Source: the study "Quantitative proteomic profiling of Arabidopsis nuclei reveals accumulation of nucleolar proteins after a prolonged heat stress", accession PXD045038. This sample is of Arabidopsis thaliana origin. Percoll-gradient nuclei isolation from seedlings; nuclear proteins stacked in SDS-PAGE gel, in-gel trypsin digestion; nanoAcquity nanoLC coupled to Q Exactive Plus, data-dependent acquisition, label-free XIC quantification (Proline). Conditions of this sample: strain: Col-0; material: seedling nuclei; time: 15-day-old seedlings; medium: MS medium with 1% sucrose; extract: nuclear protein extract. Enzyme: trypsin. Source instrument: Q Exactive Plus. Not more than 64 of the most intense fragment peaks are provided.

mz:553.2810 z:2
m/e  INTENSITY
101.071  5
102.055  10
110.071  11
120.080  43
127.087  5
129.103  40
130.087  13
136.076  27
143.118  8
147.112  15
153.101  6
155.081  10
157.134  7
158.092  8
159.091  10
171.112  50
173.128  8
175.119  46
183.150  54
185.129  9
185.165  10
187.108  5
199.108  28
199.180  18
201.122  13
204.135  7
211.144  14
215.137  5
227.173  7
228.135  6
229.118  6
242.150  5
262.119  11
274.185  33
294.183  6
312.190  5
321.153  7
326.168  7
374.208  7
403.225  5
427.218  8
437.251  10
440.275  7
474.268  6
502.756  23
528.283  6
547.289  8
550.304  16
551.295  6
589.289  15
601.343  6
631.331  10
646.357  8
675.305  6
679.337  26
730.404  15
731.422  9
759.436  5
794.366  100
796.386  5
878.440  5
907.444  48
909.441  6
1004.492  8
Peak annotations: 102.055 (Imm-E) | 120.080 (Imm-F) | 158.092 (y1-NH3) | 171.112 (a2) | 175.119 (y1) | 183.150 (int. PI-CO) | 199.108 (b2) | 201.122 (int. ID-CO) | 211.144 (int. PI) | 229.118 (int. ID) | 274.185 (y2) | 294.183 (b3-H2O) | 312.190 (b3) | 326.168 (int. PID) | 403.225 (y3) | 427.218 (b4) | 502.756 (y8^2) | 550.304 (y4) | 679.337 (y5) | 794.366 (y6) | 907.444 (y7) | 1004.492 (y8)
Best match: TPIDEFEVR
Estimated probability: 99%
Chemical formula: C49H76N12O17
Explained intensity: 59%
Cleavages seen: 8 of 8
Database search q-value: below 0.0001
Order not fixed by the main ion series: none